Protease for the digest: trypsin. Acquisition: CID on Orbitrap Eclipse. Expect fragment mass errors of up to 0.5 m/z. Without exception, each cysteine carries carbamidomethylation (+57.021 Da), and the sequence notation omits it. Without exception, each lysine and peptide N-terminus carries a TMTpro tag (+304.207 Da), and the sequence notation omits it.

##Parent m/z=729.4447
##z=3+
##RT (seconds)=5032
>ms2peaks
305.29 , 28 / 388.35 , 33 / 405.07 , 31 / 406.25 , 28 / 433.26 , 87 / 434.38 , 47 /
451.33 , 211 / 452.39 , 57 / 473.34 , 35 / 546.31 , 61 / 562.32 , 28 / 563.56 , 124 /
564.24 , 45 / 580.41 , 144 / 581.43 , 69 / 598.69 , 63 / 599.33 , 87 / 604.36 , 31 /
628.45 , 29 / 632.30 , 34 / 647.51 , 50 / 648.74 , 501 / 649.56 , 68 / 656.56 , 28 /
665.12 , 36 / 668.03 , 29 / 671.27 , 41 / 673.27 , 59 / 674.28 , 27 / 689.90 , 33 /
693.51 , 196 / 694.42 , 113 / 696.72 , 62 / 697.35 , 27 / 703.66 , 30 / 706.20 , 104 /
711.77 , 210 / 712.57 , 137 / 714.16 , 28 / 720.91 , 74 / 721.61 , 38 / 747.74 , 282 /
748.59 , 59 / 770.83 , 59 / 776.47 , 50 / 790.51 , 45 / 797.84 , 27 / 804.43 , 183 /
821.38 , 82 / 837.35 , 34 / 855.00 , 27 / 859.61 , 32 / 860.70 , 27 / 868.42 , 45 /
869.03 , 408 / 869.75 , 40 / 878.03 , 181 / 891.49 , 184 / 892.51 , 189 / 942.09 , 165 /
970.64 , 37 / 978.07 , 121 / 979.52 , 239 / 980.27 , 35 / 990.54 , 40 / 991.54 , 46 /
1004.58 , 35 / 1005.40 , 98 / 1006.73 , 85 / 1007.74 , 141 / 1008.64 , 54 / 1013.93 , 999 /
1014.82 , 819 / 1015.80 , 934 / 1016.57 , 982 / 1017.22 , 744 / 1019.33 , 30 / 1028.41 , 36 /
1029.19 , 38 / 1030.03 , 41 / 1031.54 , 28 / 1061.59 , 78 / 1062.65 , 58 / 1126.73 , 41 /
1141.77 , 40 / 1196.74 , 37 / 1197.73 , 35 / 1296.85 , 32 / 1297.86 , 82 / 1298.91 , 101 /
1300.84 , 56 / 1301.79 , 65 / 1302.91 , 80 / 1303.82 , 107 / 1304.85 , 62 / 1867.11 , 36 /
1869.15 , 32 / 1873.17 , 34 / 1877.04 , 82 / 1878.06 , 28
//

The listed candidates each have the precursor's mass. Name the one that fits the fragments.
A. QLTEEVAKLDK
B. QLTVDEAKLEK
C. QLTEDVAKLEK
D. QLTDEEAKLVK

Answer: C

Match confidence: confident
Fragment assignments:
433.26: b1
451.33: y1
452.39: y1+i
546.31: b2
562.32: y2-H2O
563.56: y4^2
580.41: y2
581.43: y2+i
599.33: y5^2
647.51: b3
648.74: y6^2
693.51: y3
694.42: y3+i
706.20: y7^2
747.74: b8^2
776.47: b4
804.43: b9^2
821.38: y9^2
891.49: b5
990.54: b6
1061.59: b7
1062.65: b7+i
1196.74: y5
1197.73: y5+i